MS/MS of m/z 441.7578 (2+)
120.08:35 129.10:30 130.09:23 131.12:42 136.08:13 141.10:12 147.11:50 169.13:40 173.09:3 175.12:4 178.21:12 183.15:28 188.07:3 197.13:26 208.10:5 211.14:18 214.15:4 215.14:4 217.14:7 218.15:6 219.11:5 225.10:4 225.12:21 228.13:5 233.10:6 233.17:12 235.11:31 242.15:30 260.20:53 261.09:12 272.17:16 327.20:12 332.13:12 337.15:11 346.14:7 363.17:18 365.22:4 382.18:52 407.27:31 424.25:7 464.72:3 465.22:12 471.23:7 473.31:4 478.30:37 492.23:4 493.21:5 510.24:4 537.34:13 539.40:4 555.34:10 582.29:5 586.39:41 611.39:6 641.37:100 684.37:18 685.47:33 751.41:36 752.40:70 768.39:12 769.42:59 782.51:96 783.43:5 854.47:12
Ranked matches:
  IQYAFLK (0.99)
Chemical formula: C44H67N9O10 | Calculated monoisotopic mass: 881.5011 Da | Mass error: -0.0 ppm | Explained intensity: 51% | Cleavages seen: 6 of 6 | Precursor neutral mass: 881.501 Da | Stretches of unproven order: none
Fragment ions: Imm-F (120.08), y1-H2O (129.10), y1-NH3 (130.09), Imm-Y (136.08), y1 (147.11), a2 (214.15), internal-AF (219.11), b2-NH3 (225.12), internal-YA (235.11), b2 (242.15), y2 (260.20), internal-QYA (363.17), internal-YAF (382.18), y3 (407.27), y4 (478.30), internal-QYAF (510.24), y5 (641.37), y6-NH3 (752.40), y6 (769.42)

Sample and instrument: The study covers Spodoptera frugiperda and Trichoplusia ni. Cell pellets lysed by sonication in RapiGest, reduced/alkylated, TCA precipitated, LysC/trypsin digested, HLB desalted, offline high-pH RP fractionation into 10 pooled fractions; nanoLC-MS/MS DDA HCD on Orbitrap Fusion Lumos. Sample conditions: strain: High Five; material: cells; extract: tryptic peptides, high pH reversed-phase prefractionated; method: MaxQuant Andromeda peak list, HCD FTMS. The peptides come from proteins digested with trypsin. Fragment m/z values are singly charged equivalents where a charge could be assigned, and as recorded otherwise.